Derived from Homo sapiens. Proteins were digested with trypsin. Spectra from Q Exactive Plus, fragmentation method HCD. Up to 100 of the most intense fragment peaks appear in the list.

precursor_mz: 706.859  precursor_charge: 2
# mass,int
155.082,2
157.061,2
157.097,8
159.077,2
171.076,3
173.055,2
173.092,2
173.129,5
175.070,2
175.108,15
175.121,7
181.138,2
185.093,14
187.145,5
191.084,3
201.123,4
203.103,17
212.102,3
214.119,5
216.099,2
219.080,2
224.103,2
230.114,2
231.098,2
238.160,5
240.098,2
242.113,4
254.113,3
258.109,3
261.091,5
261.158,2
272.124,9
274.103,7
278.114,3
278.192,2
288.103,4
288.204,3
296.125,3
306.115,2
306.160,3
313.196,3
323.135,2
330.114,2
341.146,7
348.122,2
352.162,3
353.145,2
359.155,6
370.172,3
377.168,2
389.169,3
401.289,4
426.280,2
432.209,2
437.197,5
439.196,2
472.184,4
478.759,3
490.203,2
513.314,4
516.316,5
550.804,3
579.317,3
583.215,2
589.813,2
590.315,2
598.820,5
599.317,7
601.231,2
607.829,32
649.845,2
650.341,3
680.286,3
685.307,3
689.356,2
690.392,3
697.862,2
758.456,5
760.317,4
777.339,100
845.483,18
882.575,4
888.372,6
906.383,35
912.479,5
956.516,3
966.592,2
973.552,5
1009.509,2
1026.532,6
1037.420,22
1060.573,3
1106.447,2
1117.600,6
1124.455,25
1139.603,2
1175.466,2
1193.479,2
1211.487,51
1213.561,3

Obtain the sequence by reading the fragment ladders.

Precursor neutral mass is 1411.703 Da (m/z 706.859, charge state 2+).

y series, reading in from the C-terminus, initial value water plus a proton (19.018):
y1 175.121: +156.103 = R
y2 288.204: +113.083 = L/I
y3 401.289: +113.085 = L/I
y4 516.316: +115.027 = D
y? 758.456: +242.140 = possibly E + L/I, or K + N (order not shown)
y? 845.483: +87.027 = S
y? 973.552: +128.069 = Q
y? 1060.573: +87.021 = S
y? 1117.600: +57.027 = G
The last y ion falls 295.11 short of MH+, which corresponds to a gap, left open

b series from the N-terminal end, starting value H+ (1.007):
b? 296.125: +295.118 = a gap, left open
b? 353.145: +57.020 = G

What the steps support is (295.118 Da)GSQS(242.140 Da)DLLR; they leave the rest open. Each L may be isoleucine.

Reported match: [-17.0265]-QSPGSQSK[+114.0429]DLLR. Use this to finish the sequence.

[-17.0265]-QSP weighs 295.117, for the gap of 295.118.
K[+114.0429] weighs 242.138, for the gap of 242.140.
Its calculated mass is 1411.706 Da, and the precursor gives 1411.703.

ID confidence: confident
Interpreted peaks:
171.076  a2
175.121  y1
278.114  b3-H2O
288.204  y2
296.125  b3
353.145  b4
401.289  y3
478.759  y7-NH3²⁺
516.316  y4
598.820  y10-H2O²⁺
599.317  y10-NH3²⁺
607.829  y10²⁺
697.862  prec-H2O²⁺
758.456  y5
845.483  y6
956.516  y7-NH3
973.552  y7
1060.573  y8
1117.600  y9
Likely co-fragmented peptide: TTSSMEPNEMMR [z=2] - b2 203.103, y2 306.160, b4 377.168, y5 680.286, y6 777.339, y7 906.383, y8 1037.420, y9 1124.455, y10 1211.487